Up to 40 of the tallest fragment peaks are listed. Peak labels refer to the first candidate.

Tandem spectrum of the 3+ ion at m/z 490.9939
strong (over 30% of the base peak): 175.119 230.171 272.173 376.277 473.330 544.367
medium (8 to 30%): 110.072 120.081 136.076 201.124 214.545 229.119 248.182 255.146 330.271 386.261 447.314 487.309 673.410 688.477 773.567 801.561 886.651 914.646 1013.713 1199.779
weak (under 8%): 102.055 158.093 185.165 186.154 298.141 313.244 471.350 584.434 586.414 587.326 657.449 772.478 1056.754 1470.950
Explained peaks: 376.277 (y(1)); 473.330 (y(2)); 586.414 (y(3)); 1056.754 (y(5)); 229.119 (b(2)); 772.478 (b(5)); 298.141 (b(3)-H2O); 201.124 (a(2)); 544.367 (internal SVK[+229.1629]); 584.434 (internal K[+229.1629]IL); 657.449 (internal SVK[+229.1629]I); 673.410 (internal ESVK[+229.1629]); 102.055 (E immonium); 230.171 (intact tag)
Possible peptides: {"VESVK[+229.1629]ILPK[+229.1629]": "99%"}
Modifications: a TMT 6/10/11-plex tag on K5 and a TMT 6/10/11-plex tag on K9
Error: +0.8 ppm
Bonds covered: 6 of 8
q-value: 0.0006
From protein: Msx2-interacting protein (SPEN, Q96T58)
Location: 32-40
Neutral mass: 1469.960 Da
Order taken from the database: V1-E2, S3-V4

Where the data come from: organism=Homo sapiens. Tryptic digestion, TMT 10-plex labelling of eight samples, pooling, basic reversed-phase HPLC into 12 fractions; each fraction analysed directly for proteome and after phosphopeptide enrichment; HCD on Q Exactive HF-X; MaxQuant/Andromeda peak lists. The sample: strain: iPSC line with NKX2-1 GFP and SFTPC tdTomato reporters; material: iPSC-derived alveolar epithelial type 2 cells; genotype: doxycycline-inducible KRAS G12D in AAVS1; extract: whole proteome; tmt mix: doxycycline vs vehicle. Proteolysis was carried out with trypsin. The instrument was Q Exactive HF-X. The peak lists were processed by MaxQuant, which moves fragments of known charge to their 1+ m/z.